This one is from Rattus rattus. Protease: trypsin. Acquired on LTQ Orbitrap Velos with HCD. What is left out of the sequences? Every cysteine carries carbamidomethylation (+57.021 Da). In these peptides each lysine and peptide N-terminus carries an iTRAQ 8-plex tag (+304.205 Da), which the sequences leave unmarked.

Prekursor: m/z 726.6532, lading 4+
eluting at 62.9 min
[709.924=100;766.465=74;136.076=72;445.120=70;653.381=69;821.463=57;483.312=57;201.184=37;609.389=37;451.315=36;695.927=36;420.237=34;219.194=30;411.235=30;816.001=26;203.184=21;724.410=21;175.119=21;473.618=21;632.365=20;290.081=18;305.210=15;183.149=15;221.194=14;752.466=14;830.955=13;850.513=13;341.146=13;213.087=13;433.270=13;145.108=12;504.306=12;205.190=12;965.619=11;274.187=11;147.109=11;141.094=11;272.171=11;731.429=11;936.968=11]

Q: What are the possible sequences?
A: DIKPENLLVCEYPDGTK (prob. 0.99)

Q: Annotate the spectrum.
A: 136.076 (imm Y), 213.087 (internal PD), 290.081 (internal CE), 305.210 (tag ion), 341.146 (internal PEN), 411.235 (y5++), 420.237 (b1), 451.315 (y1), 483.312 (b3++), 609.389 (y3), 653.381 (b6++), 709.924 (b7++), 724.410 (y4), 766.465 (b8++), 816.001 (b9++), 821.463 (y5), 965.619 (b3)

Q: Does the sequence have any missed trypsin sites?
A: Zero missed sites.

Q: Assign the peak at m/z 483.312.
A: The signal at m/z 483.312 corresponds to b3++, namely the first 3 residues (DIK), charge 2+.